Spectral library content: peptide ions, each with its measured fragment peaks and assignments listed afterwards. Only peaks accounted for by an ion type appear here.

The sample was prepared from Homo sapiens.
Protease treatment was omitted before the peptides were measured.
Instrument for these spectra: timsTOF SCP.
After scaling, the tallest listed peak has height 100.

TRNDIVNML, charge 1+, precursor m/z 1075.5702
(372.199 11) "b3"
(470.203 54) "b4-NH3"
(476.257 7) "y4"
(487.228 100) "b4"
(600.313 21) "b5"
(682.348 31) "b6-NH3"
(699.386 7) "b6"
(796.401 8) "b7-NH3"
(813.423 25) "b7"
(927.446 7) "b8-NH3"
(1058.549 14) "p-NH3"
Assignment confidence: 99%

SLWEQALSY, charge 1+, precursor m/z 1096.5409
(311.140 8) "internal-EQA-H2O"
(316.131 30) "internal-WE"
(329.146 10) "internal-EQA"
(387.206 33) "b3"
(444.190 46) "internal-WEQ"
(498.233 24) "b4-H2O"
(515.228 25) "internal-WEQA"
(516.246 45) "b4"
(563.285 17) "y5-H2O"
(581.297 13) "y5"
(644.306 23) "b5"
(687.349 30) "a6"
(710.338 8) "y6"
(715.342 100) "b6"
(828.429 30) "b7"
Assignment confidence: 99%

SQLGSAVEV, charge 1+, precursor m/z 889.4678
(329.181 9) "b3"
(455.227 16) "b5-H2O"
(473.229 21) "b5"
(526.261 63) "b6-H2O"
(543.269 10) "y6-H2O"
(544.272 24) "b6"
(625.332 36) "b7-H2O"
(626.317 10) "b7-NH3"
(643.341 100) "b7"
(674.382 66) "y7"
(754.372 36) "b8-H2O"
(772.379 39) "b8"
(871.442 24) "p-H2O"
Assignment confidence: 99%

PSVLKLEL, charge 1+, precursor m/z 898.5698
(284.164 12) "b3"
(369.257 7) "a4"
(379.234 5) "b4-H2O"
(397.247 30) "b4"
(502.327 19) "y4"
(525.342 41) "b5"
(610.429 7) "a6"
(615.413 12) "y5"
(620.415 18) "b6-H2O"
(638.425 100) "b6"
(749.455 6) "b7-H2O"
(767.468 66) "b7"
Assignment confidence: 99%